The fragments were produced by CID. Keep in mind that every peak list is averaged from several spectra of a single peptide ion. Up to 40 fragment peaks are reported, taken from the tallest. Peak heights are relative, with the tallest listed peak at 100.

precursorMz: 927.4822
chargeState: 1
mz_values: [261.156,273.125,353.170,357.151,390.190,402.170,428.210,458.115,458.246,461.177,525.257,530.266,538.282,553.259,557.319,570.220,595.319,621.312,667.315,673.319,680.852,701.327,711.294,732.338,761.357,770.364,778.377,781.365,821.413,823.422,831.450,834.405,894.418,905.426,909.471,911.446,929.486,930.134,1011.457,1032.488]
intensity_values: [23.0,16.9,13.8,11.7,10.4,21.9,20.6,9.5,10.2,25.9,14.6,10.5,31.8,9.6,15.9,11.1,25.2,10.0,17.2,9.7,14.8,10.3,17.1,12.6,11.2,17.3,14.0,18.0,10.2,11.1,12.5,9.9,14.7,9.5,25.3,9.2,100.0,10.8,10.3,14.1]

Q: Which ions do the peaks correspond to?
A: 538.282 y4 | 909.471 precursor-H2O | 261.156 b2 | 781.365 b6 | 667.315 y5 | 525.257 a4 | 390.190 b3 | 553.259 b4

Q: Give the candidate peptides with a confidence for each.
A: FLEYLDK [firm]

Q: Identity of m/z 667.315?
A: That's y5 at m/z 667.315, in other words the last 5 residues (EYLDK), charge 1+.

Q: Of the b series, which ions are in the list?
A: b2, b3, b4 and b6.

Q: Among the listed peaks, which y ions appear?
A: y4 and y5.